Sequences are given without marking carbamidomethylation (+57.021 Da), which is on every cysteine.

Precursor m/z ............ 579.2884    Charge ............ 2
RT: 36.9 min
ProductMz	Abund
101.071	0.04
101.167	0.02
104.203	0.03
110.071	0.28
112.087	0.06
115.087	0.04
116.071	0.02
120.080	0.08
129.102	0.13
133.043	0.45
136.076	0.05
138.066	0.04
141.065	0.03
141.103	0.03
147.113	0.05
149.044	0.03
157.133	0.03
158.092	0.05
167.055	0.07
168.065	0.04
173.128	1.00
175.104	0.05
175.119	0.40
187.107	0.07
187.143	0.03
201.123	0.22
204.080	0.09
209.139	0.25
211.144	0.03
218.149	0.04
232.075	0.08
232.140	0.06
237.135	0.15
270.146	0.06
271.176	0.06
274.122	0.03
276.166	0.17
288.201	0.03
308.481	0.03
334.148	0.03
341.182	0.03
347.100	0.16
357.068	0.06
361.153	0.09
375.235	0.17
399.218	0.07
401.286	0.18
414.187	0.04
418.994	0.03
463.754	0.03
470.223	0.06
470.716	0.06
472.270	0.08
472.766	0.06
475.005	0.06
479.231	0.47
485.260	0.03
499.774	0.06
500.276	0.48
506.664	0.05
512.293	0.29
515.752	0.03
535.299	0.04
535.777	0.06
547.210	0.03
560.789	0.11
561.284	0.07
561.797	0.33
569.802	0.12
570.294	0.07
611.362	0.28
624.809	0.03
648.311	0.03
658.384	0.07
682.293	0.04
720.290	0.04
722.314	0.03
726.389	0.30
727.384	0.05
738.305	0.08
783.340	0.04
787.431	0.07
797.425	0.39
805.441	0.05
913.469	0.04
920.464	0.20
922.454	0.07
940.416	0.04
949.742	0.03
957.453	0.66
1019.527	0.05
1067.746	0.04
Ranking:
#1 SLCADVHVTR (confidence 99%)
Mods: only the fixed ones | Matched intensity: 60% | Bond coverage: 9 of 9 | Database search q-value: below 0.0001 | Taxon: Marchantia polymorpha
Interpreted peaks:
ion	m/z
y_1 +R	175.119
y_2 +T	276.166
y_3 +V	375.235
y_4 +H	512.293
y_5 +V	611.362
y_6 +D	726.389
y_7 +A	797.425
y_7++	399.218
y_8 +C	957.453
y_8++	479.231
y_9++ +L	535.777
b_2 +SL	201.123
b_3 +C	361.153
b_7	783.340
y_1-NH3	158.092
y_8-H2O++	470.223
y_8-NH3++	470.716
a_2	173.128
int(CA-CO)	204.080
int(VH-CO)	209.139
int(CA)	232.075
int(VH)	237.135
int(LC)	274.122
int(CAD)	347.100
Imm-H	110.071
Imm-R-NH3	112.087
Imm-C(cam)	133.043

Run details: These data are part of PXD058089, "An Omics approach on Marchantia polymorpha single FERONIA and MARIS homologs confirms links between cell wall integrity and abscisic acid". Sampled organism(s): Marchantia polymorpha. The sample: run type: fraction series; material: thallus with rhizoids; pooled conditions: Tak-1, Tak-2, Mpfer-1, Mpmri-1; extract: strong cation exchange fractionation; fraction: SCX fraction 8. Proteins were subjected to digestion with trypsin. Instrument used: Q Exactive Plus. Fragmentation used: HCD.